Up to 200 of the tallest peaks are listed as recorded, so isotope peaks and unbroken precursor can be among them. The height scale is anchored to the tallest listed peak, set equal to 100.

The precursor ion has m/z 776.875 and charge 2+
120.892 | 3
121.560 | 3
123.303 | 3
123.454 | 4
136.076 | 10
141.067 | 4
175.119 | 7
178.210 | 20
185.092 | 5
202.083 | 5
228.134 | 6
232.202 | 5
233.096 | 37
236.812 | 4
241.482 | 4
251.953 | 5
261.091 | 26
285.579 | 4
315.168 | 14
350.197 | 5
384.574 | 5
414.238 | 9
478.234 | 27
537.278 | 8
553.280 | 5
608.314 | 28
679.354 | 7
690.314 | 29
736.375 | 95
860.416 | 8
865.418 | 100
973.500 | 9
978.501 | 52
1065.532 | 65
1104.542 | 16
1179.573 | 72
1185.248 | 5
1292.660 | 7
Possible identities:
* EMLNSLEGAAFQSR 99%
Modified residues: none; Formula: C65H105N19O23S; Theoretical neutral mass: 1551.7351 Da; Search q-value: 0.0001; Precursor neutral mass: 1551.735 Da; Order taken from the database: E1-M2, F11-S13
Explained peaks: 175.119 is y1, 202.083 is internal NS, 228.134 is internal LN, 233.096 is a2, 261.091 is b2, 315.168 is internal LNS, 537.278 is y4, 608.314 is y5, 679.354 is y6, 736.375 is y7, 865.418 is y8, 978.501 is y9, 1065.532 is y10, 1179.573 is y11, 1292.660 is y12

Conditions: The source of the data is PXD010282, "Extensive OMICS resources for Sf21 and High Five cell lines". Species in the dataset: Spodoptera frugiperda and Trichoplusia ni. Sample conditions: strain: High Five; material: cells; extract: tryptic peptides, high pH reversed-phase prefractionated; method: MaxQuant Andromeda peak list, HCD FTMS. The digestion used trypsin. Fragment peaks have been charge-reduced to 1+ wherever their charge could be determined.